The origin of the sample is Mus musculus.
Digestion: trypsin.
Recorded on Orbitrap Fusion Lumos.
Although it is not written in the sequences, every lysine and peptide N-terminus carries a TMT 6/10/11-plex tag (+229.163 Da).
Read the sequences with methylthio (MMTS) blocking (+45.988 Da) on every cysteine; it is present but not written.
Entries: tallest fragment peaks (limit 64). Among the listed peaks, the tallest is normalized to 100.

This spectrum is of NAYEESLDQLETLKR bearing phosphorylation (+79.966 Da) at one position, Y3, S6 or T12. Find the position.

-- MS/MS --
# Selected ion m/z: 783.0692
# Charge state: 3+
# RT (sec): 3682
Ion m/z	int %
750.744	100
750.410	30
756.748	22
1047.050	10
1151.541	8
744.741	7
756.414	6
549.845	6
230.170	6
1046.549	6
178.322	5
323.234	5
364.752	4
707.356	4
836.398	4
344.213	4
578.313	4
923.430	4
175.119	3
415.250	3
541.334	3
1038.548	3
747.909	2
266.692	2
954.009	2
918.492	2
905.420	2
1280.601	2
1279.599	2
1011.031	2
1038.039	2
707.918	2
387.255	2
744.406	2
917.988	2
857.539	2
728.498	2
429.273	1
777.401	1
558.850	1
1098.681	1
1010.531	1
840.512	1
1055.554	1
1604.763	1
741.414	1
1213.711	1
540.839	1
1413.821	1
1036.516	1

The modified site is T12, giving NAYEESLDQLET[Phospho]LKR. For b6 at 923.430, b8 at 1151.541 and b9 at 1279.599, T12 gives a match and placement on S6 gives none. On the basis of b4 at 707.356, b5 at 836.398 and b8 at 1151.541, the site that fits is T12, not Y3.

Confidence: 99%
Interpreted peaks:
175.119	y1
230.170	tag ion
266.692	y2^2+
323.234	y3^2+
344.213	b1
364.752	y4-98^2+
387.255	a2
415.250	b2
429.273	y5-98^2+
549.845	y7-98^2+
578.313	b3
707.356	b4
728.498	y4-98
750.410	p-98^3+
777.401	p-17^3+
836.398	b5
857.539	y5-98
905.420	b6-18
917.988	y13-98^2+
918.492	y13-98^2+ 13C
923.430	b6
1036.516	b7
1098.681	y7-98
1151.541	b8
1213.711	y8-98
1279.599	b9
1280.601	b9 13C
1413.821	y10-98
1604.763	b12-98